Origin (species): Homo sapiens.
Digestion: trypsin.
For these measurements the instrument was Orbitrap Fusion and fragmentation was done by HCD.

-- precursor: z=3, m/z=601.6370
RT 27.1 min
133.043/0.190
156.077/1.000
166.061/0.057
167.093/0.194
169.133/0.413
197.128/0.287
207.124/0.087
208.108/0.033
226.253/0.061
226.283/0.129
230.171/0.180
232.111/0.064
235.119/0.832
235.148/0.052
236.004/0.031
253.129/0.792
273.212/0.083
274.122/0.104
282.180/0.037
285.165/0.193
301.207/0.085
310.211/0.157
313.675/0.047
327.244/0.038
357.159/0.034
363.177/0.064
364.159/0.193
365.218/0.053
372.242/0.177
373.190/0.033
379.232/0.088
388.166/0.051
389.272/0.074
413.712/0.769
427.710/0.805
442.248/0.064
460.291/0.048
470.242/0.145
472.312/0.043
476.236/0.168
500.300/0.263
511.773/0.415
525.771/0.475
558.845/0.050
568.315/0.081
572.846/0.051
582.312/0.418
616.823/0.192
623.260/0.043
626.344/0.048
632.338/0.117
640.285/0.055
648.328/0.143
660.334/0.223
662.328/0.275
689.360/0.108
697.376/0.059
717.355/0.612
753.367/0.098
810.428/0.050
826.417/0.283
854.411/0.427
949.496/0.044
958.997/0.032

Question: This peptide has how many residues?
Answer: It has 14 residues.

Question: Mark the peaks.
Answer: y1 +H at 156.077 | y2 +P at 253.129 | y5 +C(cam)VQ at 640.285 | y6 +L at 753.367 | y8 +PV at 949.496 | b1 +(tmt)-A at 301.207 | b2 +A at 372.242 | b3 +Q at 500.300 | b4 +C(cam) at 660.334 | b5 +G at 717.355 | b6 +H at 854.411 | b6++ at 427.710 | b7++ +P at 476.236 | b8++ +V at 525.771 | b9++ +L at 582.312 | b10++ +C(cam) at 662.328 | y2-H2O at 235.119 | y3-H2O at 363.177 | y3-NH3 at 364.159 | y5-NH3 at 623.260 | a1 at 273.212 | a3 at 472.312 | a4 at 632.338 | a5 at 689.360 | a6 at 826.417 | int. PV-CO at 169.133 | int. PV at 197.128 | int. LC(cam) at 274.122 | int. PVL at 310.211 | int. VLC(cam) at 373.190 | int. C(cam)VQ at 388.166 | int. PVLC(cam) at 470.242 | imm. C(cam) at 133.043 | tag ion at 230.171

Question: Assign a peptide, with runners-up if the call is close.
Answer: (tmt)-AAQC(cam)GHPVLC(cam)VQPH
ID confidence: near certain, 99%

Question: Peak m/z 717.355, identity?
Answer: m/z 717.355 corresponds to b5, i.e. the first 5 residues (AAQCG), charge 1+.

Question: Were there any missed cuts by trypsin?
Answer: Zero missed sites.

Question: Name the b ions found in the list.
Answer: b1, b2, b3, b4, b5, b6, b7, b8, b9 and b10.